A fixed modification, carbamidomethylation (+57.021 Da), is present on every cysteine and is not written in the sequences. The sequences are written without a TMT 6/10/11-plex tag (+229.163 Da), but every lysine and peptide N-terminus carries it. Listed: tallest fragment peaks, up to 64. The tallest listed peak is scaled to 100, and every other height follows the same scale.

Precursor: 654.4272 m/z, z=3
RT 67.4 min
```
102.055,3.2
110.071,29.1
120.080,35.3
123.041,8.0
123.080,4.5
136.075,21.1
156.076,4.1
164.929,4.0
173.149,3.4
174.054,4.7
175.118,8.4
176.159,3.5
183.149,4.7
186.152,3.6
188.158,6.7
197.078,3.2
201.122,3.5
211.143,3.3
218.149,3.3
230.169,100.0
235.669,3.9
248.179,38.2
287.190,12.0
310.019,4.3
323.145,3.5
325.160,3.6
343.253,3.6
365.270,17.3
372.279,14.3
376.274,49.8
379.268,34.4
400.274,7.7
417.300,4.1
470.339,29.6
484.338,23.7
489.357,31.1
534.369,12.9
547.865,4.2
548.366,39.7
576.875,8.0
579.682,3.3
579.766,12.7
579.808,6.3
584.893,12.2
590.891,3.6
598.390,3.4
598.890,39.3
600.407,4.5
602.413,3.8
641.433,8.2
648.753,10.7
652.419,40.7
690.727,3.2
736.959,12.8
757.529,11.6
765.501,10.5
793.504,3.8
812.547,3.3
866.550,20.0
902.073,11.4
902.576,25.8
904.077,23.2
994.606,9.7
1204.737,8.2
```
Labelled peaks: cleaved tag at 230.169 | y1 at 376.274 | y3 at 652.419 | b6 2+ at 548.366 | b7 2+ at 598.890 | b3 2+ at 379.268 | y2 at 489.357 | b5 2+ at 484.338 | imm. Y at 136.075 | y5 at 866.550 | a2 at 372.279 | b9 2+ at 736.959 | b1 at 287.190 | b3 at 757.529 | prec-NH3 3+ at 648.753 | y4 at 765.501 | y6 at 994.606 | y8 at 1204.737 | b2 at 400.274 | int(PI-CO) at 183.149 | b10 2+ at 793.504 | int(PI) at 211.143
Putative IDs:
1. GLKPIQTIYLK | 0.99
Chemical formula: C85[13C]12H164N17[15N]3O21
Calculated monoisotopic mass: 1960.2694 Da
Precursor mass error: -4.9 ppm
Share of listed intensity explained: 57%
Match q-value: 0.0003
Source protein: Dual specificity protein kinase TTK (Ttk, P35761)
Position in protein: 347-357
Species: Mus musculus
Order not fixed by the main ion series: P4-I5

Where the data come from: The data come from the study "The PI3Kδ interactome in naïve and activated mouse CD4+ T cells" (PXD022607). Species of origin: Mus musculus. Sample conditions: material: CD4+ T cell blasts; extract: streptavidin affinity purification; mixed: p110δ-AviTag vs control pull-down, unstimulated vs TCR-stimulated. Proteins were subjected to digestion with trypsin. The fragmentation method was HCD, and the measurements were made on Q Exactive Plus.